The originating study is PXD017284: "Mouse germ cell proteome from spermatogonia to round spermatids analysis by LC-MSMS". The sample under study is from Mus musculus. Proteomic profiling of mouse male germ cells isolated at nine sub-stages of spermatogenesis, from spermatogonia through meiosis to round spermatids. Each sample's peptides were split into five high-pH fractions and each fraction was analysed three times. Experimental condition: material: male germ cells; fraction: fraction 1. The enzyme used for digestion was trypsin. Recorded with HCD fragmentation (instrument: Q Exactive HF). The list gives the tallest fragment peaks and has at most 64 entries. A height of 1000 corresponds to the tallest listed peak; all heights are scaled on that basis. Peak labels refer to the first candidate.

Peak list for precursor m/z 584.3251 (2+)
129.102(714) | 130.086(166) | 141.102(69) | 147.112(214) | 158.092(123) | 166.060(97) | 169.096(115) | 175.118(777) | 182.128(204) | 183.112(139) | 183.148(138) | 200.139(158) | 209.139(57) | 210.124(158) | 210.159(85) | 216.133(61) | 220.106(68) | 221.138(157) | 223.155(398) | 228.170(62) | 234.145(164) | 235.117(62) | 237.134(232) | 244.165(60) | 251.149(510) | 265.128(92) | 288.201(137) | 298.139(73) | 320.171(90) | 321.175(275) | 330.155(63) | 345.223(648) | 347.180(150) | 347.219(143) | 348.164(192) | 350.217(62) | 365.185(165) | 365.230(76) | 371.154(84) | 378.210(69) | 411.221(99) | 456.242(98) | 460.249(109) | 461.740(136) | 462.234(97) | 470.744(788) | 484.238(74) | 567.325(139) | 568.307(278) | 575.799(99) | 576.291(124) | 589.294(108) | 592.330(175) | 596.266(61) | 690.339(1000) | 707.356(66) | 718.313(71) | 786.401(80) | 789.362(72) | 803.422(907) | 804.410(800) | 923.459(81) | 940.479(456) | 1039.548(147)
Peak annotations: 175.118 -> y(1); 690.339 -> y(5); 803.422 -> y(6); 940.479 -> y(7); 470.744 -> y(7)(2+); 1039.548 -> y(8); 228.170 -> b(2); 365.230 -> b(3); 158.092 -> y(1)-NH3; 786.401 -> y(6)-NH3; 923.459 -> y(7)-NH3; 461.740 -> y(7)-H2O(2+); 462.234 -> y(7)-NH3(2+); 210.159 -> b(2)-H2O; 347.219 -> b(3)-H2O; 350.217 -> int. VHL
Peptide matches: {"KVHLEEEKR": 0.70, "KVLHEEEKR": 0.05}
Precursor neutral mass: 1166.636 Da
Likely interfering peptide: QVHPDTGISSK, charge 2, m/z 584.80; its peaks: 147.112 -> y(1); 234.145 -> y(2); 321.175 -> y(3); 592.330 -> y(6); 707.356 -> y(7); 804.410 -> y(8)